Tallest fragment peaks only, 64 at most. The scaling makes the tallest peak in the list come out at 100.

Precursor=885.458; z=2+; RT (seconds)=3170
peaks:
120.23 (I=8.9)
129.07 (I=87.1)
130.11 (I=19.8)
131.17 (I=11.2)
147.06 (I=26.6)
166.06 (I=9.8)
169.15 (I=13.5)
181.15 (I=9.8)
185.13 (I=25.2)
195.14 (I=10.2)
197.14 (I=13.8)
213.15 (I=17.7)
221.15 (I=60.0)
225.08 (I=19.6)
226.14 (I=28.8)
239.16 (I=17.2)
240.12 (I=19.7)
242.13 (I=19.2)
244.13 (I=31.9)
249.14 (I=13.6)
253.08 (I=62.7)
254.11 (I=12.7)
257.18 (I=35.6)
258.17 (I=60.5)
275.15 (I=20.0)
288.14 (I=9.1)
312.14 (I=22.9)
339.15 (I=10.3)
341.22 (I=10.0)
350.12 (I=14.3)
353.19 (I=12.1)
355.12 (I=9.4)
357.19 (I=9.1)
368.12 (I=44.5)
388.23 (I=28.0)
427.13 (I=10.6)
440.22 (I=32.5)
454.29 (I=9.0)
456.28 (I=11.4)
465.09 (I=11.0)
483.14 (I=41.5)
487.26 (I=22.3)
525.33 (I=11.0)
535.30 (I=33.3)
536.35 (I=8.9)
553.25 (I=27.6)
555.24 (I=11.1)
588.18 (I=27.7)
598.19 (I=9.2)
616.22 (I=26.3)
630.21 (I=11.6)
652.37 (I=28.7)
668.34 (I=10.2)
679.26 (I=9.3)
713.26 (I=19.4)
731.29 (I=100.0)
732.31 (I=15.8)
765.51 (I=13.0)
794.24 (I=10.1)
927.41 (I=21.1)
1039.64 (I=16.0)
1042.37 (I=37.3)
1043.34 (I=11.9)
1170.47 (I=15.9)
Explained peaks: {"y1 +K": 147.06, "y2 +Q": 275.15, "y3 +L": 388.23, "y4 +V": 487.26, "y9": 1039.64, "b2 +TF": 249.14, "b5 +DDH": 616.22, "b6 +D": 731.29, "b8 +PV": 927.41, "b9 +D": 1042.37, "b10 +K": 1170.47, "y1-H2O": 129.07, "y2-H2O": 257.18, "y2-NH3": 258.17, "b5-H2O": 598.19, "b6-H2O": 713.26, "a2": 221.15, "a5": 588.18, "b6 iso1": 732.31, "b9 iso1": 1043.34}
Ranking:
#1 TFDDHDPVDKIVLQK, almost certain
Chemical formula: C79H124N20O26; Intensity explained: 45%; Source protein: Heterogeneous nuclear ribonucleoproteins A2/B1 (HNRNPA2B1, P22626); Protein positions: 159-173; Precursor neutral mass: 1768.901 Da; Order not fixed by the main ion series: T1-F2, D3-H5, P7-V8

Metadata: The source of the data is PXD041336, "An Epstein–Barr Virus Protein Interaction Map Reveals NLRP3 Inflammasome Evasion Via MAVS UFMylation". The sample analysed here came from Homo sapiens. Sample conditions: strain: P3HR-1 ZHT/RHT (Burkitt lymphoma B cell line, type II EBV); material: cells; genotype: doxycycline-inducible HA-tagged EBV ORF; treatment: lytic induction (4-hydroxytamoxifen 400 nM and sodium butyrate 500 µM) plus doxycycline 5 µg/ml bait induction; time: 24 h lytic induction, 15 h doxycycline; medium: RPMI-1640 with 10% FBS; extract: anti-HA affinity purification, HA peptide elution. Digestion was done with trypsin. For these measurements the instrument was Orbitrap Fusion Lumos and fragmentation was done by HCD. Fragment masses are of low resolution, good to about 0.5 m/z.